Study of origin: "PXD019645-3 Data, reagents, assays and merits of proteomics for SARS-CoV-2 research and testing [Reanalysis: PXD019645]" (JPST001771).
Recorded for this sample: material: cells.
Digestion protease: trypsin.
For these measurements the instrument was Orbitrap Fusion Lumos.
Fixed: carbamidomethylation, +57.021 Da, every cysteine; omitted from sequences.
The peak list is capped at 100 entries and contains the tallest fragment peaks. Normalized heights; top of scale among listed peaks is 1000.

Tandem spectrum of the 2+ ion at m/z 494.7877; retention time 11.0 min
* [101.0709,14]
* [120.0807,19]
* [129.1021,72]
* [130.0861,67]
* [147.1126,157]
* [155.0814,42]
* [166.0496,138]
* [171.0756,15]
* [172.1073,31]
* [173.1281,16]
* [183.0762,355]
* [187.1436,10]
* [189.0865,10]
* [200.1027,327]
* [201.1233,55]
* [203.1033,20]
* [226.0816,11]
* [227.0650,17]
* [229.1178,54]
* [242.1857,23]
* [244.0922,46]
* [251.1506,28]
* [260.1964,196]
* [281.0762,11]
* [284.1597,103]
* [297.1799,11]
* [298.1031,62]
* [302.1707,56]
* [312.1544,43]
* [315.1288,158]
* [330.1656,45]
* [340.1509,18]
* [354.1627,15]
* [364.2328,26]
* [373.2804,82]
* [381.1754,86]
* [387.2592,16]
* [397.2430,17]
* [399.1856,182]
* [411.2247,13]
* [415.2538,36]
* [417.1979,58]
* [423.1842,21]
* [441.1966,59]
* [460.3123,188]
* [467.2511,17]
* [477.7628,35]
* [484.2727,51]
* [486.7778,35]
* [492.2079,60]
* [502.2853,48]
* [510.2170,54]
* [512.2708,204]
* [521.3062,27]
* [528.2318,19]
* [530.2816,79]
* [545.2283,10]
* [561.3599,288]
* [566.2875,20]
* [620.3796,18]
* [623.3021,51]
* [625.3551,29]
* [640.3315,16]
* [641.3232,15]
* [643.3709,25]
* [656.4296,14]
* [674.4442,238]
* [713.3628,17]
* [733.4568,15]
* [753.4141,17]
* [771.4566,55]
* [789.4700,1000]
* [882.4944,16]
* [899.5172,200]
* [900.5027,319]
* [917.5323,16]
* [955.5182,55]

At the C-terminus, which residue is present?
K, lysine.

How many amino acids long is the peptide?
The peptide has 9 residues.

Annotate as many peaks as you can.
147.1126  y1
260.1964  y2
373.2804  y3
460.3123  y4
561.3599  y5
674.4442  y6
789.4700  y7
917.5323  y8
200.1027  b2
315.1288  b3
129.1021  y1-H2O
130.0861  y1-NH3
242.1857  y2-H2O
656.4296  y6-H2O
771.4566  y7-H2O
899.5172  y8-H2O
900.5027  y8-NH3
183.0762  b2-NH3
298.1031  b3-NH3
172.1073  a2
171.0756  internal-TS-H2O
173.1281  internal-SL-CO
189.0865  internal-TS
201.1233  internal-SL
229.1178  internal-DL
244.0922  internal-QD
284.1597  internal-LTS-H2O
302.1707  internal-LTS
312.1544  internal-DLT-H2O
330.1656  internal-DLT
415.2538  internal-LTSL
417.1979  internal-DLTS
101.0709  Imm-Q

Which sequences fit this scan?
{"AQDLTSLLK": "99%"}

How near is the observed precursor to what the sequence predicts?
The m/z calculates to 494.7873, so the error is +0.8 ppm.

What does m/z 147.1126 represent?
The ion observed at m/z 147.1126 is y1. It represents the last residue (K), charge 1+.

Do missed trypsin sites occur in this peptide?
Missed sites: 0.